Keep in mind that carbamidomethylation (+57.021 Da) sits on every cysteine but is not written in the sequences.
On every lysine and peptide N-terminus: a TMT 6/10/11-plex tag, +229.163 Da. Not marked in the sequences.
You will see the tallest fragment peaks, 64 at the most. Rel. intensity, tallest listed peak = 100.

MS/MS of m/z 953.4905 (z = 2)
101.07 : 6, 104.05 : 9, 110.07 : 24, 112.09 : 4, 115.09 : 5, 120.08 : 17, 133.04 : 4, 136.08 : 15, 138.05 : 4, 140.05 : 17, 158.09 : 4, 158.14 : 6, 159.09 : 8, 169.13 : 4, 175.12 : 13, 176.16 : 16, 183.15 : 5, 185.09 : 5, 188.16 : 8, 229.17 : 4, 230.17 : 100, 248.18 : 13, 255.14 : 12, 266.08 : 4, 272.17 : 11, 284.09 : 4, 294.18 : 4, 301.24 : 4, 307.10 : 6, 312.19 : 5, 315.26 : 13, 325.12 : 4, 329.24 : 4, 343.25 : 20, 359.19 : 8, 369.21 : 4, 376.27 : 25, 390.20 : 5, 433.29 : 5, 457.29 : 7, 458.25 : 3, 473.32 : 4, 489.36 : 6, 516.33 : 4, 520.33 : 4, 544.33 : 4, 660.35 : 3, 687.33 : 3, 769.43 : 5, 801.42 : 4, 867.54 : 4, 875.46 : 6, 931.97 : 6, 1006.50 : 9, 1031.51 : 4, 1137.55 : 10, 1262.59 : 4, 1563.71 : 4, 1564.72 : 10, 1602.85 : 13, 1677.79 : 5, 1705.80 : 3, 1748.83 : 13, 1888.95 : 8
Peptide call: LNSTTEMMPITWPR, 99%
Calculated mass: 1904.9691 Da; Mass error: -1.4 ppm; Backbone bonds with an ion: 9 of 13; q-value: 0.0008; Residues whose order the peaks leave open: T4-E6, P9-T11
Ion assignments:
101.07 : 6 ?, 104.05 : 9 Imm-M, 110.07 : 24 ?, 112.09 : 4 Imm-R-NH3, 115.09 : 5 ?, 120.08 : 17 ?, 133.04 : 4 ?, 136.08 : 15 ?, 138.05 : 4 ?, 140.05 : 17 ?, 158.09 : 4 y1-NH3, 158.14 : 6 ?, 159.09 : 8 Imm-W, 169.13 : 4 ?, 175.12 : 13 y1, 176.16 : 16 ?, 183.15 : 5 ?, 185.09 : 5 ?, 188.16 : 8 ?, 229.17 : 4 ?, 230.17 : 100 whole tag, 248.18 : 13 ?, 255.14 : 12 y2-NH3, 266.08 : 4 ?, 272.17 : 11 y2, 284.09 : 4 ?, 294.18 : 4 int PIT-H2O, 301.24 : 4 ?, 307.10 : 6 ?, 312.19 : 5 int PIT, 315.26 : 13 a1, 325.12 : 4 ?, 329.24 : 4 ?, 343.25 : 20 b1, 359.19 : 8 ?, 369.21 : 4 ?, 376.27 : 25 ?, 390.20 : 5 ?, 433.29 : 5 ?, 457.29 : 7 b2, 458.25 : 3 y3, 473.32 : 4 ?, 489.36 : 6 ?, 516.33 : 4 a3, 520.33 : 4 ?, 544.33 : 4 b3, 660.35 : 3 ?, 687.33 : 3 ?, 769.43 : 5 y6, 801.42 : 4 ?, 867.54 : 4 ?, 875.46 : 6 b6, 931.97 : 6 ?, 1006.50 : 9 b7, 1031.51 : 4 y8, 1137.55 : 10 b8, 1262.59 : 4 ?, 1563.71 : 4 y13, 1564.72 : 10 ?, 1602.85 : 13 ?, 1677.79 : 5 ?, 1705.80 : 3 ?, 1748.83 : 13 ?, 1888.95 : 8 ?

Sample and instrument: The analysed material came from Nematostella vectensis. Experimental condition: material: decellularized mesoglea (extracellular matrix). Proteolysis: trypsin. Tandem mass spectra were obtained on Q Exactive.